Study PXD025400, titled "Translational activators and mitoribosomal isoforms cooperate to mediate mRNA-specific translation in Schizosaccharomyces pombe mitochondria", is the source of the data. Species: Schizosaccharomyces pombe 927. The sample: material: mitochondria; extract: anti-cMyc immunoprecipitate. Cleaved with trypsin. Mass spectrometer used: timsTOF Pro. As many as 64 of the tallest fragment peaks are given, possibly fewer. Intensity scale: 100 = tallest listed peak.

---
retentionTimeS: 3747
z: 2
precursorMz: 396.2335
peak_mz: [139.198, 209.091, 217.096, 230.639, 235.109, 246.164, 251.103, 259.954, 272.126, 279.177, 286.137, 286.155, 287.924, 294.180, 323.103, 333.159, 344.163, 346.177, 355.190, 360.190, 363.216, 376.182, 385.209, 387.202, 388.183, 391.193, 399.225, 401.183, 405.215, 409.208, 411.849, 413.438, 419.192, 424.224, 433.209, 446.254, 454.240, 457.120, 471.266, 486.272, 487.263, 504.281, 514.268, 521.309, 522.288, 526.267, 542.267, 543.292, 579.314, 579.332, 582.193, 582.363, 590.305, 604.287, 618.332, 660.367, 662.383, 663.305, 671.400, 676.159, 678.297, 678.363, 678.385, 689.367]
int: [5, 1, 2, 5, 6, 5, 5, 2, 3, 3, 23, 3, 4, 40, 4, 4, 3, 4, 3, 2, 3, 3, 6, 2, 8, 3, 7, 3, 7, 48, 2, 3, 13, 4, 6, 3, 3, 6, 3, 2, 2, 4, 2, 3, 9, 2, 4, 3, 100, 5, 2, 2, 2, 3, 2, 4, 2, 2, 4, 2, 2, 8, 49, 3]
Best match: LVGIDFK, probability 0.99
Modifications: none
Chemical formula: C38H62N8O10
Monoisotopic mass: 790.4589 Da
Error: -8.1 ppm
Intensity explained: 55%
Bonds covered: 5 of 6
From protein: C-1-tetrahydrofolate synthase, mitochondrial (ade9, O43007)
Residues: 94-100
Protein's organism: Schizosaccharomyces pombe
Order taken from the database: F6-K7
Assignments:
y2	294.180
int(VGID)	385.209
y3-H2O	391.193
y3	409.208
int(GIDF)	433.209
y4-H2O	504.281
y4	522.288
y5	579.314
y6-H2O	660.367
y6	678.385